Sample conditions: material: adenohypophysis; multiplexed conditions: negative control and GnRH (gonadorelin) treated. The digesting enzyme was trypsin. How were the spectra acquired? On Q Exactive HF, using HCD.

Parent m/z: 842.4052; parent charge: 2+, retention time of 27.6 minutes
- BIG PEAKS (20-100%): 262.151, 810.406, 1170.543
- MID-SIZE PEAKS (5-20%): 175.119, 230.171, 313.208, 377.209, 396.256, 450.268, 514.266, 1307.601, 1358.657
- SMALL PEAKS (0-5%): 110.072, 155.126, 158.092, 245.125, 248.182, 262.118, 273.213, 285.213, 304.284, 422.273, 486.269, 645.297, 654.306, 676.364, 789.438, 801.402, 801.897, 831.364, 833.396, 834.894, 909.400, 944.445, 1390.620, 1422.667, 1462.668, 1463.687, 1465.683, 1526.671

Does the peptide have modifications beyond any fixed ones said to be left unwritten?
Yes, report a TMT 6/10/11-plex tag on the N-terminus and oxidation on M1.

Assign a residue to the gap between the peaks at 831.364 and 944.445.
A residue mass of 113.084, that of leucine or isoleucine (L/I), matches the observed gap of 113.081.

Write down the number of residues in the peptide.
Length: 12 residues.

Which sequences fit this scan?
- [TMT6plex]-M[Oxidation]HPELGSFYDSR	0.99

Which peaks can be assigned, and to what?
175.119 is y1; 262.151 is y2; 831.364 is y7; 944.445 is y8; 1170.543 is y10; 1307.601 is y11; 377.209 is b1; 514.266 is b2; 1422.667 is b10; 158.092 is y1-NH3; 245.125 is y2-NH3; 645.297 is y11-H2O^2; 450.268 is b2-CH4SO; 676.364 is b4-CH4SO; 1358.657 is b10-CH4SO; 486.269 is a2; 810.406 is parent-CH4SO^2; 833.396 is parent-H2O^2; 110.072 is H immonium; 230.171 is whole tag

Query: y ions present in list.
y1, y2, y7, y8, y10 and y11.

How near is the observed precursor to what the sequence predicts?
The computed m/z is 842.4035; the error is therefore +2.0 ppm.